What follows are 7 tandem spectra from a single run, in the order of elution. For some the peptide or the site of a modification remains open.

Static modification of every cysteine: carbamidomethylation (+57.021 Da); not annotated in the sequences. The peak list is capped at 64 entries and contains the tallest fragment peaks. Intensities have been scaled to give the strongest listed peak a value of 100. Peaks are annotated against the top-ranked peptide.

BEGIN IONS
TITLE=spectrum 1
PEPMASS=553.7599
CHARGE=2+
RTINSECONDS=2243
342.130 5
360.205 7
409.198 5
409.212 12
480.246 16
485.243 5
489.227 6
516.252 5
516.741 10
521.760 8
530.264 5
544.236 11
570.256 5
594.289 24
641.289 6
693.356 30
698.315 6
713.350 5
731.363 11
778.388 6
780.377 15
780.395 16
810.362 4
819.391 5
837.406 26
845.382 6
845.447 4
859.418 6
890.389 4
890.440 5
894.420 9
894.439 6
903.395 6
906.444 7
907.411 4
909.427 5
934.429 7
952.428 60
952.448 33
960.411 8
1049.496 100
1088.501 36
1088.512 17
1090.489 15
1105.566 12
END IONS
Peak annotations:
409.212  y3+ +FDK
480.246  y4+ +A
594.289  y5+ +N
693.356  y6+ +V
780.395  y7+ +S
837.406  y8+ +G
952.428  y9+ +N[+0.9840]
1049.496  y10+ +P
698.315  b8+
845.382  b9+ +F
960.411  b10+ +D
819.391  y8-H2O+
934.429  y9-H2O+
516.252  y10-H2O++
516.741  y10-NH3++
570.256  int(PN[+0.9840]GSVN)
Sequences that fit:
1) GPN[+0.9840]GSVNAFDK, 99%
Mods: deamidation on N3 | Chemical formula: C47H71N13O18 | Calculated mass: 1105.5040 Da | Bonds covered: 10 of 10 | Neutral mass: 1105.505 Da

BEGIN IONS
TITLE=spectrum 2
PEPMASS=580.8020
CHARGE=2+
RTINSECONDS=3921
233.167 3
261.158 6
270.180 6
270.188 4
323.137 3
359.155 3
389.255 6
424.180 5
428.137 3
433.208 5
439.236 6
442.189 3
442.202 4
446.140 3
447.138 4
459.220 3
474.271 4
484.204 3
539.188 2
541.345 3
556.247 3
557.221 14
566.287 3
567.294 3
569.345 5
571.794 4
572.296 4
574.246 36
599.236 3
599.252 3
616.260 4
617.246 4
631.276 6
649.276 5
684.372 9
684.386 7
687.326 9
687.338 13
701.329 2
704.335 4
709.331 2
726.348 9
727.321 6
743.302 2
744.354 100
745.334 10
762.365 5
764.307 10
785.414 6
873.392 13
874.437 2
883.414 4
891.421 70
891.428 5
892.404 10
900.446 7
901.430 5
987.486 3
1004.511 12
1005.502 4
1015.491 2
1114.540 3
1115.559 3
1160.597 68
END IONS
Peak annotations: no ion series assigned
Sequences that fit: unknown
Neutral mass: 1159.589 Da

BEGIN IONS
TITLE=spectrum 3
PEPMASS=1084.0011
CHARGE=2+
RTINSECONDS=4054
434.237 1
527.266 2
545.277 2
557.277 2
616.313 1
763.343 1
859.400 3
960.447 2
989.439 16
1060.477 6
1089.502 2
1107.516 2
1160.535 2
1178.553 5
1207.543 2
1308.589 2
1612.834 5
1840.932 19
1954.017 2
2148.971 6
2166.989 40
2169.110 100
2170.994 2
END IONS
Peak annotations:
763.343  y7+
989.439  y9+ +PE
1060.477  y10+ +A
1207.543  y11+ +F
1308.589  y12+ +T
545.277  b6+
616.313  b7+ +A
859.400  b9+ +NE
960.447  b10+ +T
1107.516  b11+ +F
1178.553  b12+ +A
527.266  b6-H2O+
1089.502  b11-H2O+
1160.535  b12-H2O+
2166.989  prec+
Sequences that fit:
1) AAAMTVANETFAPEGGDMDIR, 90%
Mods: none | Chemical formula: C90H143N25O33S2 | Calculated mass: 2165.9722 Da | Bonds covered: 7 of 20 | Source protein: Internal (Core) protein (A0A6M4B765) | Neutral mass: 2165.988 Da

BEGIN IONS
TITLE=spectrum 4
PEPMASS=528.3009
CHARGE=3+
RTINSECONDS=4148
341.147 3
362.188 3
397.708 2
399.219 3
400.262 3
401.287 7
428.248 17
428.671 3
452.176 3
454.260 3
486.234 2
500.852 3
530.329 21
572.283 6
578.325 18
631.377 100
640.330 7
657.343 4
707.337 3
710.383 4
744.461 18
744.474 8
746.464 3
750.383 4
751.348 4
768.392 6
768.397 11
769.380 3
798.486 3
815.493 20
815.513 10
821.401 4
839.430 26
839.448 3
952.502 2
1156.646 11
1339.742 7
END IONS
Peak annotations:
401.287  y3+ +LLR
530.329  y4+ +E
631.377  y5+ +T
744.461  y6+ +I
815.493  y7+ +A
578.325  y10++ +PN[+0.9840]Q
428.248  b4+
640.330  b6+ +PN[+0.9840]
768.392  b7+ +Q
839.430  b8+ +A
952.502  b9+ +I
798.486  y7-NH3+
750.383  b7-H2O+
751.348  b7-NH3+
821.401  b8-H2O+
341.147  int(PN[+0.9840]Q)
Sequences that fit:
1) GKLEPN[+0.9840]QAITELLR, 95%
Mods: deamidation on N6 | Chemical formula: C69H119N19O23 | Calculated mass: 1581.8726 Da | Bonds covered: 7 of 13 | Neutral mass: 1581.881 Da

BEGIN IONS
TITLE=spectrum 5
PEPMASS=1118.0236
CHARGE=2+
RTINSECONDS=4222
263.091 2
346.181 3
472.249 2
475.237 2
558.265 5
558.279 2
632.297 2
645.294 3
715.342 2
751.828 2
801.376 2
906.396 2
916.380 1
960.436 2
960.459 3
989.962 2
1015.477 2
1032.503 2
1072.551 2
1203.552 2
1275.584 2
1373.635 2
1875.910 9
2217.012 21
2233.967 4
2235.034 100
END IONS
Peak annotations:
346.181  y3+ +GNR
558.265  y5+ +PD
645.294  y6+ +S
960.459  y9+ +PAF
1203.552  y12+ +N[+0.9840]GA
1373.635  y14+ +GL
472.249  b4+
1032.503  b9+
1275.584  b12+ +N[+0.9840]GA
715.342  b6-H2O+
1015.477  b9-NH3+
2235.034  prec+
Sequences that fit:
1) EQITNFEGLN[+0.9840]GAPAFSPDGNR, 85%
2) another sequence or form, 15%
Mods: deamidation on N10 | Chemical formula: C96H143N27O35 | Calculated mass: 2234.0240 Da | Bonds covered: 7 of 20 | Neutral mass: 2234.033 Da

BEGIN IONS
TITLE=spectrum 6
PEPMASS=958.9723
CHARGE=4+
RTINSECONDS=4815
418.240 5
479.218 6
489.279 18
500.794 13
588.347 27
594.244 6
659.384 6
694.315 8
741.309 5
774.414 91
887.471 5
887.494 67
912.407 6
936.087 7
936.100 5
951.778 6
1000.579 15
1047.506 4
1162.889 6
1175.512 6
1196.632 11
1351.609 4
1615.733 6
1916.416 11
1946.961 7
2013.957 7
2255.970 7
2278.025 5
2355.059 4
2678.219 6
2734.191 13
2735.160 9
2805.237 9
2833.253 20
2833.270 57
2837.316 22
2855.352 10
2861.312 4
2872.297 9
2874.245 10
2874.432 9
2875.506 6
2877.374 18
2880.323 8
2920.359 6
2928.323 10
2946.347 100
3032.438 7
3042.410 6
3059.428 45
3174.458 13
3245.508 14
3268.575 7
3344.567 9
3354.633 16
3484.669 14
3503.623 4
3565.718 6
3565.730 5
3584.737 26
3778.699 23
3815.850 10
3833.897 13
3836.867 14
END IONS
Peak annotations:
774.414  y7+
887.494  y8+ +L
1000.579  y9+ +I
500.794  y9++
2833.270  b26+
2946.347  b27+ +I
3059.428  b28+ +L
2928.323  b27-H2O+
3042.410  b28-NH3+
Sequences that fit:
1) EGSCDKAFAPM[+15.9949]STFKLPLAIMGYDADILLDATTPR[+0.9840], 20%
2) EGSCDKAFAPMSTFKLPLAIM[+15.9949]GYDADILLDATTPR[+0.9840], 15%
3) another sequence or form, 65%
Neutral mass: 3831.860 Da

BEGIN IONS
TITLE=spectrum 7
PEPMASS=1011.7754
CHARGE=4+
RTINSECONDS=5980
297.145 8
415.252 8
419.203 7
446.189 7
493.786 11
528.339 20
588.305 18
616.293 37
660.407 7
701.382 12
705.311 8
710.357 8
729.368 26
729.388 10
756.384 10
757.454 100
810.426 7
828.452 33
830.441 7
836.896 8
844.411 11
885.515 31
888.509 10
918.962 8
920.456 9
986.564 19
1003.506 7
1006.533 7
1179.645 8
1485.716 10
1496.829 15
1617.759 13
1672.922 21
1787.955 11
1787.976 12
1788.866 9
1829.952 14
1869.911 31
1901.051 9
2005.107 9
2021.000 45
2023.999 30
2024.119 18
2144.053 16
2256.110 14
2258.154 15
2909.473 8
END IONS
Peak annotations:
660.407  y6+
757.454  y7+ +P
885.515  y8+ +Q
986.564  y9+ +T
493.786  y9++
1672.922  y15+
1787.955  y16+ +D
1901.051  y17+ +L
616.293  b7+
729.368  b8+ +L
828.452  b9+ +V
1485.716  b16+
1788.866  b19+ +MAT
2144.053  b22+ +VQQ
1006.533  y18-NH3++
810.426  b9-H2O+
1869.911  b20-H2O+
701.382  a8+
588.305  int(PIYVD)
Sequences that fit:
1) SAVTEGALVTN[+0.9840]GQANAMATVQQLDPIYVDVTQPSTALLR, 65%
2) SAVTEGALVTNGQAN[+0.9840]AMATVQQLDPIYVDVTQPSTALLR, 15%
3) another sequence or form, 20%
Neutral mass: 4043.072 Da

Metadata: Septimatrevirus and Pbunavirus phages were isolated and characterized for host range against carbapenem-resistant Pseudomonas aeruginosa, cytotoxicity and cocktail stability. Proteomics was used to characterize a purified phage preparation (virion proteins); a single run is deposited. Enzyme: trypsin. Data were collected on timsTOF HT.